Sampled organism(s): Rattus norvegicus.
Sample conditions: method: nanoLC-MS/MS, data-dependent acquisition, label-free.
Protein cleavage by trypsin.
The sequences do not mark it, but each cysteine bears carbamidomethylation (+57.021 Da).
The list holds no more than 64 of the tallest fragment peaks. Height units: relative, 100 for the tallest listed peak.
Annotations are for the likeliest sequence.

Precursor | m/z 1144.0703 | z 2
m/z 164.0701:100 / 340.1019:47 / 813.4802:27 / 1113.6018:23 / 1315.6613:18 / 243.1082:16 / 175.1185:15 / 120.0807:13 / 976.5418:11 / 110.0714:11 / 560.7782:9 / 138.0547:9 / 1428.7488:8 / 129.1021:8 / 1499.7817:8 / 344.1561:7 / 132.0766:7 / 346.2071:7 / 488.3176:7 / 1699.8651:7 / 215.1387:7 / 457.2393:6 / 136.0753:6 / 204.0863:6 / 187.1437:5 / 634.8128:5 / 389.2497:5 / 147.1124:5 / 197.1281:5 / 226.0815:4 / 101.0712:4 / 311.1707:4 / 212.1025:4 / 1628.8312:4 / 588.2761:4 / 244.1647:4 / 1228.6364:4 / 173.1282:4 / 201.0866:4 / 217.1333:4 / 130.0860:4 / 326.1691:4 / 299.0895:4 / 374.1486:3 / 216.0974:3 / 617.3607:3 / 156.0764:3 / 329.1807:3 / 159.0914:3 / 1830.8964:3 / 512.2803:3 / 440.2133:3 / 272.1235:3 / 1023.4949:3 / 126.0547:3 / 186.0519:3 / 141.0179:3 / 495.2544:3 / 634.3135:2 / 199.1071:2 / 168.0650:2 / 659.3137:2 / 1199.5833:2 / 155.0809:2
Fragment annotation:
y1	175.12
y3	389.25
y4	488.32
y5	617.36
y7	813.48
y8	976.54
y9	1113.60
y10	1228.64
y11	1315.66
y12	1428.75
y13	1499.78
y14	1628.83
y15	1699.87
y16	1830.90
b2	215.14
b3	329.18
b4	457.24
b5	588.28
b6	659.31
b2-H2O	197.13
b3-H2O	311.17
b4-NH3	440.21
a2	187.14
internal AEA	272.12
internal PVE	326.17
internal TNQ	344.16
internal NQM	374.15
immonium Q	101.07
immonium H	110.07
immonium Y	136.08
Putative peptide: LTNQMAEAISDHYPVEVTLR (99%)
Mods: none
Molecular formula: C99H159N27O33S
Mass error: -2.4 ppm
Share of listed intensity explained: 42%
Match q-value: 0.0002
Source protein: Deoxyribonuclease-1 (Dnase1, P21704)
Residues: 263-282
Measured neutral mass: 2286.126 Da